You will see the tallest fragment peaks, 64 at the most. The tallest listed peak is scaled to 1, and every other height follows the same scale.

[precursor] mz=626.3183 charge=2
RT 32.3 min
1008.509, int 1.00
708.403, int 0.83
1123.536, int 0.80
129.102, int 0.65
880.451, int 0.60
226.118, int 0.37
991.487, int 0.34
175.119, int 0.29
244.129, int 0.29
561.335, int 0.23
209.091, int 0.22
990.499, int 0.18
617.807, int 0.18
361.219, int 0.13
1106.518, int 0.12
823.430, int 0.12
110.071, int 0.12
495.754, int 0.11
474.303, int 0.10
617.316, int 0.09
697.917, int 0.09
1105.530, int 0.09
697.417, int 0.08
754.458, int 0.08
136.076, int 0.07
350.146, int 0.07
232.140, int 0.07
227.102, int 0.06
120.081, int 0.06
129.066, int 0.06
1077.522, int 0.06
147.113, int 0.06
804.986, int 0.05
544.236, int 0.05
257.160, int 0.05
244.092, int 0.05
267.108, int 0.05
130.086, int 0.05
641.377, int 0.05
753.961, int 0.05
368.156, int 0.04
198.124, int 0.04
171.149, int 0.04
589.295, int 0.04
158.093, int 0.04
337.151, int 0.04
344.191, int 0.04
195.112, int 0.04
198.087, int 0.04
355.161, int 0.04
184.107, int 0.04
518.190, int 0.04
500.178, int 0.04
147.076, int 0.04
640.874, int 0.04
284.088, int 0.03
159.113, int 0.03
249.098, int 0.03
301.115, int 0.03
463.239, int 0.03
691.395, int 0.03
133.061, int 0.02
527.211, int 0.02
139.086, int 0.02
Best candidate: KN[Deamidated]QGDFSLSVR
ID confidence: 99%
Modifications: deamidation on N2 | Chemical formula: C53H86N16O19 | Backbone bonds with an ion: 9 of 10 | Observed mass: 1250.622 Da | Residues the ladder does not order: S9-V10
Explained peaks: 120.08 [immonium F], 158.09 [y1-NH3], 175.12 [y1], 226.12 [b2-H2O], 227.10 [b2-NH3], 244.09 [int N[Deamidated]Q], 244.13 [b2], 257.16 [y2-NH3], 301.12 [int N[Deamidated]QG], 337.15 [b6-H2O 2+], 344.19 [a3], 355.16 [b3-NH3], 361.22 [y3], 474.30 [y4], 495.75 [y9-H2O 2+], 527.21 [b5-NH3], 544.24 [b5], 561.34 [y5], 617.32 [precursor-H2O 2+], 617.81 [precursor-NH3 2+], 708.40 [y6], 823.43 [y7], 880.45 [y8], 990.50 [y9-H2O], 991.49 [y9-NH3], 1008.51 [y9], 1077.52 [b10], 1105.53 [y10-H2O], 1106.52 [y10-NH3], 1123.54 [y10]

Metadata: Organism of origin: Homo sapiens. Proteolysis was carried out with trypsin. Fragmentation = HCD.